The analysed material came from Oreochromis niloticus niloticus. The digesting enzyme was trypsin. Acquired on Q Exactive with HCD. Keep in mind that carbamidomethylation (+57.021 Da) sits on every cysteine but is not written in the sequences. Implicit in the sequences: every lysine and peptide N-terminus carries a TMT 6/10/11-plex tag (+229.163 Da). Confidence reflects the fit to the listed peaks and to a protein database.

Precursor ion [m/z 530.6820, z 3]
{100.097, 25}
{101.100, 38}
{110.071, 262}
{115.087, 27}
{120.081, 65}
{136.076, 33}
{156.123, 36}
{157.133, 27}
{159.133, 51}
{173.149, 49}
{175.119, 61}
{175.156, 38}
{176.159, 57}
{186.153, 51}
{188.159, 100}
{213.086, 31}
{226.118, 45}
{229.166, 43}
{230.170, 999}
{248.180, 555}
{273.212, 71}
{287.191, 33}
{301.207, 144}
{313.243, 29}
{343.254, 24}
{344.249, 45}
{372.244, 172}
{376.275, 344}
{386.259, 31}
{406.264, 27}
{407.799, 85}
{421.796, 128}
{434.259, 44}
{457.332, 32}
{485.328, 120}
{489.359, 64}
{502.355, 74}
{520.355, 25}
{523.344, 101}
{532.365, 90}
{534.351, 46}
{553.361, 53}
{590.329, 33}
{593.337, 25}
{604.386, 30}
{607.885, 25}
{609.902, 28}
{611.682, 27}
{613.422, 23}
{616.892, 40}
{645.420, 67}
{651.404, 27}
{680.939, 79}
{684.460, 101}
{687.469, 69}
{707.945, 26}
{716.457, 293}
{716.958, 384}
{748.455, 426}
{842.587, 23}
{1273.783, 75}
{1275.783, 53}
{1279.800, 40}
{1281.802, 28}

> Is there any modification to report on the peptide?
Nope.

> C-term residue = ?
K = lysine.

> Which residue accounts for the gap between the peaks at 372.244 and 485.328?
Here the gap is 113.084, a match for leucine or isoleucine (L/I) with its residue mass of 113.084.

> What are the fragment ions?
ion	m/z
cleaved tag	230.170
y4	748.455
y1	376.275
b2	372.244
b1	301.207
b4++	421.796
b3	485.328
y2	523.344
a1	273.212
y7++	645.420
imm F	120.081
y5++	553.361
b6++	534.351
a2	344.249
a3	457.332
y6++	609.902
y3	651.404
b7++	607.885
b4	842.587

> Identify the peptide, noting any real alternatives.
1) AALKPQFK | 99%